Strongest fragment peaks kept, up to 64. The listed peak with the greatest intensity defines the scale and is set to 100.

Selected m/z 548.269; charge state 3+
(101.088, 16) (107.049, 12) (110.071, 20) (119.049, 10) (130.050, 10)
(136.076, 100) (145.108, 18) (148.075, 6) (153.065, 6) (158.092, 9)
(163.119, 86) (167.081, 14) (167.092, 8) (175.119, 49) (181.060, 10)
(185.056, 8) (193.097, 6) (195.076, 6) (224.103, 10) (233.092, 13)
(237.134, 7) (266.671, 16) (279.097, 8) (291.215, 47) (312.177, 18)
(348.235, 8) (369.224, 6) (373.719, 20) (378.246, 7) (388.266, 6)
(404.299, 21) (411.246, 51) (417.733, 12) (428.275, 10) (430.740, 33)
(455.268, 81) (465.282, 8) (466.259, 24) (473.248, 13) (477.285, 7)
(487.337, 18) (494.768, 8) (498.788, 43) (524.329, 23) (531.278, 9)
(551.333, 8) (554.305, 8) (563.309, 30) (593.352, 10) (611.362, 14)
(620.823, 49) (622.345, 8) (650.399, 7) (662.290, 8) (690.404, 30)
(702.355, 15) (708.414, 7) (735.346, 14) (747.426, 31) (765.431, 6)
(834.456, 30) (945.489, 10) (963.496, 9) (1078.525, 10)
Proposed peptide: unknown
Precursor neutral mass: 1641.785 Da

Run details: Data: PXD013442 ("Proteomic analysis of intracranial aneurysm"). Species: Homo sapiens. Conditions of this sample: material: brain vessel tissue; groups in itraq mix: control and three intracranial aneurysm subgroups (pooled). Protease used: trypsin. MS2 spectra: HCD, acquired on LTQ Orbitrap.